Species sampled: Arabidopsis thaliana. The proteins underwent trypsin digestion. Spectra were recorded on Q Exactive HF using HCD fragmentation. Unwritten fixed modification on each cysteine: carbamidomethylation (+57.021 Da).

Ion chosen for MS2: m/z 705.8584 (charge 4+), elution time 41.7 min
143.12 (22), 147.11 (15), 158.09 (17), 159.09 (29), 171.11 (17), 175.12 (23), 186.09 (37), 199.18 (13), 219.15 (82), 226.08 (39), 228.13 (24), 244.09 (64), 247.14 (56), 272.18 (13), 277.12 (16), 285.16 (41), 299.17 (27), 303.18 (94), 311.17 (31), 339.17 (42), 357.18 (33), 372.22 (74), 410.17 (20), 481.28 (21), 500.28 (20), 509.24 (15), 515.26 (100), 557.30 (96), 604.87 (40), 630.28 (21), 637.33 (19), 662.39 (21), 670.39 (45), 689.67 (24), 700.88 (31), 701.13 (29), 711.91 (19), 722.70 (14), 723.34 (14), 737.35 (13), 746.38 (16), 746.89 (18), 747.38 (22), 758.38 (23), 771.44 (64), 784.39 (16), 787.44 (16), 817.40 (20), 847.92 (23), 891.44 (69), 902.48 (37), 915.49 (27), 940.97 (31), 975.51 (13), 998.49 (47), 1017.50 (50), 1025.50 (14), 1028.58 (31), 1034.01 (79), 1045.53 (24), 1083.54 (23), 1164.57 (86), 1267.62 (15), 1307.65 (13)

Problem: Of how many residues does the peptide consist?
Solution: It has 26 residues.

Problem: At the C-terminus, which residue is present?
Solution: That is arginine (R).

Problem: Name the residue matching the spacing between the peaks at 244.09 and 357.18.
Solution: Subtraction gives 113.09, which matches the residue mass of leucine or isoleucine (L/I) (113.08).

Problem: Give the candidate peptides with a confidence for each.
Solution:
- ENLLNAVADVSSDGKYVSSIKDPDQR	0.99

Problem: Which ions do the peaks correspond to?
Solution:
ion	m/z
AV-CO internal	143.12
y1-NH3+	158.09
AV internal	171.11
y1+	175.12
NA internal	186.09
b2-H2O+	226.08
NL internal	228.13
b2+	244.09
NAV internal	285.16
LNA internal	299.17
y2+	303.18
b3-H2O+	339.17
b3+	357.18
y4+	515.26
y5+	630.28
b6-H2O+	637.33
y19+++	689.67
y20+++	722.70
y21+++	746.38
y13++	746.89
y6+	758.38
y22+++	784.39
y15++	847.92
y16++	891.44
y17++	940.97
y18++	998.49
y19++	1034.01
y9+	1045.53
y20++	1083.54
y11+	1307.65

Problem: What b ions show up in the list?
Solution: b2 and b3.

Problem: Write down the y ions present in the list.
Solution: y1, y2, y4, y5, y6, y9, y11, y13, y15, y16, y17, y18, y19, y20, y21 and y22.

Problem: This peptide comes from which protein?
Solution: Acyl-coenzyme A oxidase 3, peroxisomal (ACX3, P0CZ23), residues 299 to 324 (shared; other genes: 2).